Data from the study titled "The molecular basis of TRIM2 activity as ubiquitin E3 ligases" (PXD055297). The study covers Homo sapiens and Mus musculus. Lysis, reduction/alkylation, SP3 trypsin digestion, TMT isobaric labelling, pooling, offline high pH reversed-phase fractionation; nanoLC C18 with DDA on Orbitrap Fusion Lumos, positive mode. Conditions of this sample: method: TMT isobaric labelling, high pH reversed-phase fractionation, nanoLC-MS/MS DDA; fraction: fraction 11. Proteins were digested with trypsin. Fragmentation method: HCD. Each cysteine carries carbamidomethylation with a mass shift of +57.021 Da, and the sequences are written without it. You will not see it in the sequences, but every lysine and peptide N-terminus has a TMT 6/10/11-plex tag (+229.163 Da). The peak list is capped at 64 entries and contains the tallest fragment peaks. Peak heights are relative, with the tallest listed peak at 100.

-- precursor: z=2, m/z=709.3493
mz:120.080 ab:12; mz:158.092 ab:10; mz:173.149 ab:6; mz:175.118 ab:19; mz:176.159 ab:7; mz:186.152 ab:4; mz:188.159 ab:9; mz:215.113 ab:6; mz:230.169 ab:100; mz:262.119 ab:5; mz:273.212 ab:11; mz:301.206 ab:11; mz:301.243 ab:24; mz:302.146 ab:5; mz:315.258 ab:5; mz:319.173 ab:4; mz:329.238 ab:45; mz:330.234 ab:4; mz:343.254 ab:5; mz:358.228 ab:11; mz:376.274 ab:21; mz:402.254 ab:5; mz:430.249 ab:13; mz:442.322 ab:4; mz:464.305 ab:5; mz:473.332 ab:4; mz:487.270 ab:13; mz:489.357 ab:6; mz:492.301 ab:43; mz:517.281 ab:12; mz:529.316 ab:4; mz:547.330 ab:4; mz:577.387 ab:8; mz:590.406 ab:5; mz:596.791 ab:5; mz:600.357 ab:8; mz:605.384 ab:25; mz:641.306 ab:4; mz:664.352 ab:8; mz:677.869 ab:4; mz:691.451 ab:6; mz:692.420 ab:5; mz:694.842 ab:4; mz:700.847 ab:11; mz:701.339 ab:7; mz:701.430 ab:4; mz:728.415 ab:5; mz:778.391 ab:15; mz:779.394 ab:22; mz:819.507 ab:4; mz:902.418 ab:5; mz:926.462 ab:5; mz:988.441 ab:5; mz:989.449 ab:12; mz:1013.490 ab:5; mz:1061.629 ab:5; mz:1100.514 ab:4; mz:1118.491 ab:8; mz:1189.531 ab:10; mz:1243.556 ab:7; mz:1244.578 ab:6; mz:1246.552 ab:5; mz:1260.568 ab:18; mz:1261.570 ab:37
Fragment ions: 175.118 = y1, 319.173 = y3, 988.441 = y9, 301.206 = b1, 430.249 = b2, 517.281 = b3, 664.352 = b4, 778.391 = b5, 158.092 = y1-17, 215.113 = y2-17, 302.146 = y3-17, 273.212 = a1, 402.254 = a2, 120.080 = F immonium, 230.169 = intact tag
Match: AESFNFSSSGR
Reliability: near certain
Formula: C58[13C]4H93N16[15N]O21
Calculated mass: 1416.6836 Da
Intensity explained: 33%
Bonds covered: 7 of 10
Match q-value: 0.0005
Precursor neutral mass: 1416.684 Da